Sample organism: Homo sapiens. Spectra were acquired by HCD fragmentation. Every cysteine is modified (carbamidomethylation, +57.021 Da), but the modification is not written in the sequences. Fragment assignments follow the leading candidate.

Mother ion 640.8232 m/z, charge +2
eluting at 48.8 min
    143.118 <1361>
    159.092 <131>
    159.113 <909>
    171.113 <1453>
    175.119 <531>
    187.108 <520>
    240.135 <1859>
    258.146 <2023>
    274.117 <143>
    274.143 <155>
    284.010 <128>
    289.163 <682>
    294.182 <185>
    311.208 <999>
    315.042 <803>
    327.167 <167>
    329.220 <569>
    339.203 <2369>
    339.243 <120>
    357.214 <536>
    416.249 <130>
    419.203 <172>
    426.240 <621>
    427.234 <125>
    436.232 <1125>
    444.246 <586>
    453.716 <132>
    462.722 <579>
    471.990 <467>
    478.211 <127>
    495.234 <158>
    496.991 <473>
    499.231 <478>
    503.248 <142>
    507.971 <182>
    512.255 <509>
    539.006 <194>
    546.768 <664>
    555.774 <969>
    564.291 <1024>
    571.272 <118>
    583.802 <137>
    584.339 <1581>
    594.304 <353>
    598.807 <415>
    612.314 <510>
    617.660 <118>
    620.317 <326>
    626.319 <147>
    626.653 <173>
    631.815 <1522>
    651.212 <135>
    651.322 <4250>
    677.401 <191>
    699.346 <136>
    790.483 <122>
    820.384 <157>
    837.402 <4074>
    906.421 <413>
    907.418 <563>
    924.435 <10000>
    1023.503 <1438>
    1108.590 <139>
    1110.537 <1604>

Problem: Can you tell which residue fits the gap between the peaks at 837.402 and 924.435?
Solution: The gap equals 87.033 and corresponds to serine (S), which has a residue mass of 87.032.

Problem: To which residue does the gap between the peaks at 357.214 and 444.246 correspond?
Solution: Spacing 87.032 -> serine (S), residue mass 87.032.

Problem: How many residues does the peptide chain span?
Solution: A total of 11 residues.

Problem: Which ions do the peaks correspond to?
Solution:
* 143.12 = a2
* 159.09 = immonium W
* 159.11 = internal SV-CO
* 171.11 = b2
* 175.12 = y1
* 187.11 = internal SV
* 240.14 = b3-H2O
* 258.15 = b3
* 274.12 = internal SW
* 289.16 = y2
* 329.22 = a4
* 339.20 = b4-H2O
* 357.21 = b4
* 416.25 = a5
* 419.20 = y6++
* 426.24 = b5-H2O
* 436.23 = y3
* 444.25 = b5
* 453.72 = y7-H2O++
* 462.72 = y7++
* 503.25 = y8-H2O++
* 512.26 = y8++
* 546.77 = y9-H2O++
* 555.77 = y9++
* 564.29 = y4
* 612.31 = y10++
* 631.82 = p-H2O++
* 651.32 = y5
* 699.35 = b7-H2O
* 820.38 = y6-NH3
* 837.40 = y6
* 906.42 = y7-H2O
* 924.44 = y7
* 1023.50 = y8
* 1110.54 = y9

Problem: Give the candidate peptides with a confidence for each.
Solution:
#1 GLSVSWSQFNR	99%

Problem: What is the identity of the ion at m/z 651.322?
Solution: You are looking at y5 at m/z 651.322, which corresponds to the last 5 residues (SQFNR), charge 1+.

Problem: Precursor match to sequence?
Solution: That is an error of +0.7 ppm, since the calculated m/z is 640.8227.

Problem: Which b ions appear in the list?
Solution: b2, b3, b4 and b5.